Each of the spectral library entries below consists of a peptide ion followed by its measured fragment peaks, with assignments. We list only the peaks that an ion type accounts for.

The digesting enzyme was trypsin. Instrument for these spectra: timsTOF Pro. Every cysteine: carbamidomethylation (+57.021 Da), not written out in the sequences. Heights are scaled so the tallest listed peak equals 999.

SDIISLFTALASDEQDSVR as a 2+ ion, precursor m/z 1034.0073
1438.665|96 (y13)
1190.562|317 (y11)
1119.526|314 (y10)
1025.015|114 (precursor-H2O(2+))
1006.444|999 (y9)
935.403|799 (y8)
930.486|455 (b9-H2O)
877.464|196 (b8)
859.457|176 (b8-H2O)
848.374|281 (y7)
819.899|103 (y15(2+))
776.417|493 (b7)
758.412|174 (b7-H2O)
733.341|163 (y6)
629.344|504 (b6)
611.339|653 (b6-H2O)
604.302|182 (y5)
516.269|427 (b5)
498.256|400 (b5-H2O)
429.235|228 (b4)
316.154|442 (b3)
249.123|73 (int(FT))
P(correct): 0.99

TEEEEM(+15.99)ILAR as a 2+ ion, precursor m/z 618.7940
1006.486|901 (y8)
988.476|153 (y8-H2O)
942.490|999 (y8-CH4SO)
877.445|505 (y7)
813.443|631 (y7-CH4SO)
765.265|79 (b6)
748.401|820 (y6)
747.239|70 (b6-H2O)
684.402|398 (y6-CH4SO)
609.782|84 (precursor-H2O(2+))
600.218|71 (b5-H2O)
555.362|311 (y5-CH4SO)
489.180|172 (b4)
472.322|561 (y4)
471.167|195 (b4-H2O)
388.135|86 (int(EEE))
360.141|275 (b3)
359.241|592 (y3)
342.128|139 (b3-H2O)
310.186|91 (y5(2+))
246.158|259 (y2)
231.102|318 (b2)
213.090|74 (b2-H2O)
P(correct): 0.99

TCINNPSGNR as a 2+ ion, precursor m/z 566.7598
871.435|242 (y8)
854.408|47 (y8-NH3)
853.431|53 (y8-H2O)
769.321|115 (b7-H2O)
758.353|754 (y7)
741.330|101 (y7-NH3)
644.305|410 (y6)
627.284|40 (y6-NH3)
603.250|59 (b5)
586.234|90 (b5-NH3)
558.249|129 (precursor-NH3(2+))
530.268|999 (y5)
516.240|33 (y9(2+))
489.213|161 (b4)
433.220|53 (y4)
375.170|182 (b3)
371.173|109 (y7-NH3(2+))
289.165|41 (y2)
262.086|281 (b2)
P(correct): 0.99

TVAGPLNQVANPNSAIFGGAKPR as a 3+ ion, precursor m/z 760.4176
2079.113|525 (y21)
2008.063|341 (b21)
1952.044|836 (y19 isotope)
1951.033|569 (y19)
1934.031|244 (y19-NH3)
1740.918|566 (y17)
1498.814|999 (y15)
1399.751|274 (y14)
1196.633|496 (y12-H2O)
951.533|193 (b10)
845.489|396 (y8)
813.951|164 (y16(2+))
805.424|260 (y16-NH3(2+))
781.412|146 (b8)
732.414|877 (y7)
635.348|136 (b7-H2O)
608.333|766 (y12(2+) isotope)
607.834|551 (y12(2+))
585.352|309 (y6)
552.311|318 (int(PLNQV))
528.320|225 (y5)
483.254|197 (int(PNSAI))
325.185|274 (int(PLN))
297.195|142 (int(AKP))
P(correct): 0.99

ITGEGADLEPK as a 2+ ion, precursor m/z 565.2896
1016.485|449 (y10)
915.444|999 (y9)
897.427|136 (y9-H2O)
858.421|230 (y8)
729.378|435 (y7)
672.364|153 (y6)
601.316|101 (y5)
508.744|132 (y10(2+))
499.747|115 (y10-H2O(2+))
486.285|57 (y4)
458.216|48 (b5)
373.136|78 (int(EGAD))
288.121|51 (int(TGE))
244.165|134 (y2)
P(correct): 0.99